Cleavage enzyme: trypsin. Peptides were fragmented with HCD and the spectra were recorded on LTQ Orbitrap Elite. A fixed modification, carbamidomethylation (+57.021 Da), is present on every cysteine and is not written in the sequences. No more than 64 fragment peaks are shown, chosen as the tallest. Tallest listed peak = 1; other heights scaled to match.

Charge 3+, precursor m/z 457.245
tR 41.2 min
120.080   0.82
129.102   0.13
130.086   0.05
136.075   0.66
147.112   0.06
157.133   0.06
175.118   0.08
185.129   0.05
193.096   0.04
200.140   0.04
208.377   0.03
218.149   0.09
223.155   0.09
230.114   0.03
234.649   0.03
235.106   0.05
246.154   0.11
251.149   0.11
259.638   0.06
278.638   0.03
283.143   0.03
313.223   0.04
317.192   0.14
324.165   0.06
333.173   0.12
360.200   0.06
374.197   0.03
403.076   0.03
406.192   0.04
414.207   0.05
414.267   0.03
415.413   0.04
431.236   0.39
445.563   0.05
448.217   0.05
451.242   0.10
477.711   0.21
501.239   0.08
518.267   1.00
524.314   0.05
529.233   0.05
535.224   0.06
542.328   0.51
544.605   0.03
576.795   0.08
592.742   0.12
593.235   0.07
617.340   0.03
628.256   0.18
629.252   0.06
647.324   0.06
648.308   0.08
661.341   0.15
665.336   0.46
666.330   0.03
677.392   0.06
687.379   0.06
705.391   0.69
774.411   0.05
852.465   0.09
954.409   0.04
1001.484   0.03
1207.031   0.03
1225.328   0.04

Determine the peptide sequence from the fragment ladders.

Precursor: m/z 457.245; charge: 3+; neutral mass: 1368.713 Da.

y ladder as read from the C-terminus, with water plus a proton (19.018) as the base:
y1 175.118: +156.100 = R
y2 246.154: +71.036 = A
y3 317.192: +71.038 = A
y4 431.236: +114.044 = N
y5 518.267: +87.031 = S
y6 665.336: +147.069 = F
Step from the final y ion to the whole peptide (MH+): 704.38 = a gap that this step does not resolve

b ladder, starting at 1.007 for a proton, read from the N-terminus:
b2 200.140: +199.133 = a gap, perhaps A + K
b3 313.223: +113.083 = L/I
b4 414.267: +101.044 = T
b 542.328: +128.061 = a gap, perhaps Q, or A + G
b 705.391: +163.063 = Y
b 852.465: +147.074 = F

These steps get as far as {199.133}LT{128.061}YFSNAAR, leaving the gaps open. Any L could be I.

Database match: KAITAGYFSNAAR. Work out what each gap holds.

199.133 = KA (calculated 199.132)
128.061 = AG (calculated 128.059)
Peptide mass: 1368.715 Da (calculated).

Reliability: 0.99
Annotation: 120.080 [immonium F], 136.075 [immonium Y], 157.133 [int(AI-CO)], 175.118 [y1], 185.129 [int(AI)], 200.140 [b2], 230.114 [int(TAG)], 235.106 [int(FS)], 246.154 [y2], 259.638 [y5^2+], 313.223 [b3], 317.192 [y3], 324.165 [y6-H2O^2+], 333.173 [y6^2+], 406.192 [y7-NH3^2+], 414.207 [y4-NH3], 414.267 [b4], 431.236 [y4], 451.242 [precursor-H2O^3+], 501.239 [y5-NH3], 518.267 [y5], 524.314 [b6-H2O], 542.328 [b6], 576.795 [y11-H2O^2+], 647.324 [y6-H2O], 648.308 [y6-NH3], 665.336 [y6], 677.392 [a7], 687.379 [b7-H2O], 705.391 [b7], 852.465 [b8]